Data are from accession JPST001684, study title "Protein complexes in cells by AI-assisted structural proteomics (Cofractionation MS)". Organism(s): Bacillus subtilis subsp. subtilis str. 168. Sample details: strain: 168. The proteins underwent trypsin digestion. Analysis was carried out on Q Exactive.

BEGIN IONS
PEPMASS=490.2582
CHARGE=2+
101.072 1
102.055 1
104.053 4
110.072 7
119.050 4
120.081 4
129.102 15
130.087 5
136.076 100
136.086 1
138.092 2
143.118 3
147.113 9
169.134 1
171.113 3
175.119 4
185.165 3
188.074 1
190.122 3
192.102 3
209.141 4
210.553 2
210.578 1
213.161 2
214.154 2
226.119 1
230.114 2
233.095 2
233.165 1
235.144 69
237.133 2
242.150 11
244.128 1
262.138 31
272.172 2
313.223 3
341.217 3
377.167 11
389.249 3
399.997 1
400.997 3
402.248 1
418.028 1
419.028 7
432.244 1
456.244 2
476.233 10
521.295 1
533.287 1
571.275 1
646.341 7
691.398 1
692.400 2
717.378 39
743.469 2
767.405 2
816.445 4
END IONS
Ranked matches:
  YVAGIVDDK | very strong, 99%
Calculated mass: 978.5022 Da; Precursor mass error: -0.4 ppm; Matched intensity: 79%; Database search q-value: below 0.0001; From protein: Cell division protein ZapA (zapA, P94542)
Interpreted peaks:
136.076 imm. Y
235.144 a2
717.378 y7
262.138 y2
129.102 y1-H2O
377.167 y3
242.150 int AGI
476.233 y4
147.113 y1
646.341 y6
130.087 y1-NH3
816.445 y8
185.165 int IV-CO
143.118 int VA-CO
341.217 int VAGI
171.113 int VA
213.161 int IV
244.128 y2-H2O